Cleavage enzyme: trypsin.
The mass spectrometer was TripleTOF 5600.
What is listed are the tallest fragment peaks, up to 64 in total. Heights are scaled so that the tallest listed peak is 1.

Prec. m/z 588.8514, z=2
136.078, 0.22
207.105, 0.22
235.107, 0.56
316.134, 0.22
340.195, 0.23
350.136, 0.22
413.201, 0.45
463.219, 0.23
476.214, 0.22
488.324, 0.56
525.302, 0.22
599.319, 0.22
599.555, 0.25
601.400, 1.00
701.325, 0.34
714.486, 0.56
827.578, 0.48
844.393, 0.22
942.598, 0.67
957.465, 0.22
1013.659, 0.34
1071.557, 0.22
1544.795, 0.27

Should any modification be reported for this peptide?
Modifications to report: none.

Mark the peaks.
* 488.324 = y4
* 601.400 = y5 +L
* 714.486 = y6 +I
* 827.578 = y7 +I
* 942.598 = y8 +D
* 235.107 = b2 +YA
* 350.136 = b3 +D
* 463.219 = b4 +I
* 136.078 = imm. Y

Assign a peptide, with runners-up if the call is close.
* YADIILSLLR (confidence 0.99)

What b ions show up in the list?
b2, b3 and b4.

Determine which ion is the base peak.
Identity of m/z 601.400: y5 - the last 5 residues (LSLLR), charge 1+.

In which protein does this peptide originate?
Thiopurine S-methyltransferase (Tpmt, O55060), residues 161 to 170.

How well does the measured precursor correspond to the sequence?
Against the calculated m/z of 588.8530, the error is -2.7 ppm.